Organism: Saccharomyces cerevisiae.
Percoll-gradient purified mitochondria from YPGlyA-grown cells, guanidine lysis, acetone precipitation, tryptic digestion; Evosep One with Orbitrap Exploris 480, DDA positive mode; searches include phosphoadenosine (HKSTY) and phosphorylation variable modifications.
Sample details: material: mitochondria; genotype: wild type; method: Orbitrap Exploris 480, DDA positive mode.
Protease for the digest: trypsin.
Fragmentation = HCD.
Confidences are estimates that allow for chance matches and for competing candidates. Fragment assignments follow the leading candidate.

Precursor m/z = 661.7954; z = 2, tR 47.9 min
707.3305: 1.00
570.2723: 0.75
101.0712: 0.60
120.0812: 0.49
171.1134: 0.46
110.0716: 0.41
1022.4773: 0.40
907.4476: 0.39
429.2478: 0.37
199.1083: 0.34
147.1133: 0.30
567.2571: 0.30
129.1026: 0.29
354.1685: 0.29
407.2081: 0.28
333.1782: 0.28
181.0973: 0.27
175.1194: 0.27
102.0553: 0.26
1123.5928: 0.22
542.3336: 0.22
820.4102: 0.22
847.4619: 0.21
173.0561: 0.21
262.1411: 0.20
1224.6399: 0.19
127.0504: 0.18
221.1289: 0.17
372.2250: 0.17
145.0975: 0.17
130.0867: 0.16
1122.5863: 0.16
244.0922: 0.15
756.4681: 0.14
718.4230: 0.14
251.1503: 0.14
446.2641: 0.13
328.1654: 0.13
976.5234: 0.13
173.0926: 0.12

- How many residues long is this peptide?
  The peptide is 11 residues long.

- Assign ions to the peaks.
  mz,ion
101.0712,Imm-Q
110.0716,Imm-H
173.0561,b2
175.1194,y1
354.1685,y5²⁺
407.2081,y3
567.2571,y9-NH3²⁺
570.2723,y4
707.3305,y5
820.4102,y6
907.4476,y7
1022.4773,y8

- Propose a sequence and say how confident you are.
  GDQDSIHYMTR, almost certain, 99%

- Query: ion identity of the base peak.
  mz=707.3305; ion=y5; description=the last 5 residues (HYMTR), charge 1+

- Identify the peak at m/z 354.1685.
  m/z 354.1685 is identified as y5²⁺, representing the last 5 residues (HYMTR), charge 2+.

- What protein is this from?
  Succinate dehydrogenase [ubiquinone] flavoprotein subunit, mitochondrial (SDH1, Q00711), residues 125 to 135.

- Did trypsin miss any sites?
  No site was missed.